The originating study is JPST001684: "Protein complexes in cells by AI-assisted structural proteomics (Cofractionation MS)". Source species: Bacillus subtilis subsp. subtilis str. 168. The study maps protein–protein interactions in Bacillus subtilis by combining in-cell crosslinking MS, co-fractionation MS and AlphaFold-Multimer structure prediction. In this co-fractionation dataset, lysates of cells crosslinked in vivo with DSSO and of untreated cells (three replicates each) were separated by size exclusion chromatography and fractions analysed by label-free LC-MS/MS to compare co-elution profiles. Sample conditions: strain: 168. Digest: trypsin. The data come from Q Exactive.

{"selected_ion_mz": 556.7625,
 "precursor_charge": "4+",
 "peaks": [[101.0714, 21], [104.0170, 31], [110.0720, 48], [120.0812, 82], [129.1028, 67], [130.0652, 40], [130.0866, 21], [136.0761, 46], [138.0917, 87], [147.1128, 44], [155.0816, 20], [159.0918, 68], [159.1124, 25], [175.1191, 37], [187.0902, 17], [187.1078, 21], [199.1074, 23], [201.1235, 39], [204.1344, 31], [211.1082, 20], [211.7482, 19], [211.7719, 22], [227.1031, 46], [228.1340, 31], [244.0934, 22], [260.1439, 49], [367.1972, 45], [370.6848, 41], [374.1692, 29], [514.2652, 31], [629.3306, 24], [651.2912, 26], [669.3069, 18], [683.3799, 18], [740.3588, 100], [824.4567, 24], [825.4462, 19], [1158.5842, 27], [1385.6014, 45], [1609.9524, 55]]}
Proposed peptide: AGRKPEDDSWGADVPEFYGK
How sure: very likely
Formula: C99H142N26O33 | Calculated monoisotopic mass: 2223.0233 Da | Bonds covered: 6 of 19 | Protein: scyllo-inositol 2-dehydrogenase (NADP(+)) IolW (iolW, O32223) | Residues: 270-289 | Neutral mass: 2223.021 Da | Residues whose order the peaks leave open: A1-D13, P15-E16
Peak identities:
147.1128: y1
204.1344: y2
367.1972: y3
514.2652: y4
740.3588: y6
370.6848: y6^2+
1385.6014: b13
129.1028: y1-H2O
130.0866: y1-NH3
187.1078: y2-NH3
669.3069: y12-H2O^2+
101.0714: a2
199.1074: int(PE-CO)
227.1031: int(PE)
244.0934: int(GAD)
374.1692: int(PEF)
120.0812: immonium F
136.0761: immonium Y
159.0918: immonium W